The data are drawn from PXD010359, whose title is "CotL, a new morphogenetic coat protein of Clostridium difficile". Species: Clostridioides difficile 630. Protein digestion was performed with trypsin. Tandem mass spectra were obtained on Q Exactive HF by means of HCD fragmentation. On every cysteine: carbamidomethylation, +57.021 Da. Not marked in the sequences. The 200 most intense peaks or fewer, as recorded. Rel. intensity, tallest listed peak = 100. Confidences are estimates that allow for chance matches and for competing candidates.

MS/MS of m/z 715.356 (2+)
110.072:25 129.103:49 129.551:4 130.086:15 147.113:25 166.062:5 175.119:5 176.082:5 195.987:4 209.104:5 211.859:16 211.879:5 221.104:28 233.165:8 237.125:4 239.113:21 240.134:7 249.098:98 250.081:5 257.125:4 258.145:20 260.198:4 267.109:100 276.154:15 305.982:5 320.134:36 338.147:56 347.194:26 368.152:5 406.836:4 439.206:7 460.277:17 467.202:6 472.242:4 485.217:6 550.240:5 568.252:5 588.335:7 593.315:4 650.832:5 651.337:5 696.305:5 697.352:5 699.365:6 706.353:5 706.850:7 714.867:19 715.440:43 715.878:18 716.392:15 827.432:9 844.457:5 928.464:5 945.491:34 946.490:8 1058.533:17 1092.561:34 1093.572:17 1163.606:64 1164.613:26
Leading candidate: EHAFTQQQLAEK
Conf.: almost certain, 99%
Molecular formula: C62H96N18O21 | Calculated mass: 1428.6997 Da | Backbone bonds with an ion: 10 of 11 | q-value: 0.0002 | Source protein: Stage 0 sporulation protein,DNA-binding protein Spo0J-like (CD630_36730, Q181S5) | Protein's organism: Clostridioides difficile | Precursor neutral mass: 1428.697 Da
Fragment assignments: 110.07: imm H; 129.10: y1-H2O; 130.09: y1-NH3; 147.11: y1; 209.10: internal HA; 239.11: a2; 249.10: b2-H2O; 257.13: internal QQ; 258.15: y2-H2O; 267.11: b2; 276.15: y2; 320.13: b3-H2O; 338.15: b3; 347.19: y3; 460.28: y4; 467.20: b4-H2O; 485.22: b4; 568.25: b5-H2O; 588.34: y5; 650.83: y11 2+; 651.34: y11 2+ iso1; 696.31: b6-H2O; 699.37: y6-NH3; 706.35: parent-H2O 2+; 706.85: parent-NH3 2+; 827.43: y7-NH3; 844.46: y7; 928.46: y8-NH3; 945.49: y8; 946.49: y8 iso1; 1092.56: y9; 1093.57: y9 iso1; 1163.61: y10; 1164.61: y10 iso1